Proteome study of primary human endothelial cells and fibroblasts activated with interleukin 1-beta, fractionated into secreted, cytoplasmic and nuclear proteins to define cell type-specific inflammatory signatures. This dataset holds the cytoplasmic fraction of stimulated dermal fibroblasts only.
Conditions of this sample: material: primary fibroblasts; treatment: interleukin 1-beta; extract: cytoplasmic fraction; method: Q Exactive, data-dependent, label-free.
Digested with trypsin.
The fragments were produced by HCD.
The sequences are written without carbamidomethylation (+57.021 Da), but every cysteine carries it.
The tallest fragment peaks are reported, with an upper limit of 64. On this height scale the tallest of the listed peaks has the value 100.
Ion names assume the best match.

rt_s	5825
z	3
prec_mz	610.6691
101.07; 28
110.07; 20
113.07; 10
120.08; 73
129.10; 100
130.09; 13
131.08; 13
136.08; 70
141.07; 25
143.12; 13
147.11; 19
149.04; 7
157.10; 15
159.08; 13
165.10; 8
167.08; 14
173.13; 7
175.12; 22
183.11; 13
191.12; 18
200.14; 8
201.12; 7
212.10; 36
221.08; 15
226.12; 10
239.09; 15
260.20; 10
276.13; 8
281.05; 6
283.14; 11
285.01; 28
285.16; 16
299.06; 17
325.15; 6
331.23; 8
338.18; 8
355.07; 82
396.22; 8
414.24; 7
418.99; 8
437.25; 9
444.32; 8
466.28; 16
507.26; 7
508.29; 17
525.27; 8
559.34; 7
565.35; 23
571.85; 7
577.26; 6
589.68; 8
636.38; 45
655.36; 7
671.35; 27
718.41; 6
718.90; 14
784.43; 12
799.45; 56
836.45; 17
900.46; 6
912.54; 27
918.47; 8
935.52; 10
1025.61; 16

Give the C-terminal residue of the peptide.
Lysine [K].

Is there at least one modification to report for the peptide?
No, none.

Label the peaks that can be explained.
y1-H2O 129.10
Imm-F 120.08
Imm-Y 136.08
y6 799.45
y5 636.38
b3-H2O 212.10
Imm-Q 101.07
b2-H2O 141.07
y4 565.35
y1 147.11
y3 466.28
y8 1025.61
y12-NH3 2+ 718.90
a2 131.08
b2 159.08
y1-NH3 130.09
b9 918.47
int. FQ 276.13
int. GDKL 414.24
b9-H2O 900.46

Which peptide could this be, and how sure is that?
1. GTAFQGDKLLYAVYRK (0.99)

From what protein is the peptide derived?
Prolyl endopeptidase FAP (FAP, Q12884), residues 576 to 591.